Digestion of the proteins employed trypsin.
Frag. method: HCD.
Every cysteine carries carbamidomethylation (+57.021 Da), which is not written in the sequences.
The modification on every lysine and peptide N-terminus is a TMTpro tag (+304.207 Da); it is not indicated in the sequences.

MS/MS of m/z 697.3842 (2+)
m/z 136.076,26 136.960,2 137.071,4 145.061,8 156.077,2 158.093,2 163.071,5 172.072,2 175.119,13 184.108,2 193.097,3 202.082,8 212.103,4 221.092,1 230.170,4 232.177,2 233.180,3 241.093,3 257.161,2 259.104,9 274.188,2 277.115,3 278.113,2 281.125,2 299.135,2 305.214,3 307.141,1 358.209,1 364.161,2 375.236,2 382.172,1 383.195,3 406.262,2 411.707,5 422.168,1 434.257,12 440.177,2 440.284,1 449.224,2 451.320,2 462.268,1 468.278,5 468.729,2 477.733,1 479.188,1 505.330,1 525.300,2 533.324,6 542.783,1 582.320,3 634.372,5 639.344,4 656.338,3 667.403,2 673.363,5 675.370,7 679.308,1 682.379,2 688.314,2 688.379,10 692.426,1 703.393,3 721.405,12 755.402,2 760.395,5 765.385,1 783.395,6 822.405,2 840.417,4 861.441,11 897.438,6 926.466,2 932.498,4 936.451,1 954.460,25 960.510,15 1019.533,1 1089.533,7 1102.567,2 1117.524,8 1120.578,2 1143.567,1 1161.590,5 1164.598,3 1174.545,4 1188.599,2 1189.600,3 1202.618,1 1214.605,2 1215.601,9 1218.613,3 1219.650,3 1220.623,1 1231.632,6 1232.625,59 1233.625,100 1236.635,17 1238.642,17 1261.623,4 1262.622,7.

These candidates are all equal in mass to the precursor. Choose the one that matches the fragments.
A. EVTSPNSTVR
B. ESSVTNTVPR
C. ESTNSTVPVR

The answer is A. Ion matches (b and y): 16 for A, 4 for B and 6 for C.

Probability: 99%
Fragment matches: 158.09 = y1-NH3; 175.12 = y1; 257.16 = y2-NH3; 274.19 = y2; 281.13 = int(SPN-H2O); 299.14 = int(SPN); 305.21 = whole tag; 358.21 = y3-NH3; 375.24 = y3; 406.26 = a1; 434.26 = b1; 462.27 = y4; 505.33 = a2; 533.32 = b2; 634.37 = b3; 656.34 = y6-NH3; 673.36 = y6; 688.38 = precursor-H2O(2+); 703.39 = b4-H2O; 721.41 = b4; 760.40 = y7; 861.44 = y8; 932.50 = b6; 960.51 = y9; 1019.53 = b7; 1102.57 = b8-H2O; 1120.58 = b8; 1202.62 = b9-NH3; 1219.65 = b9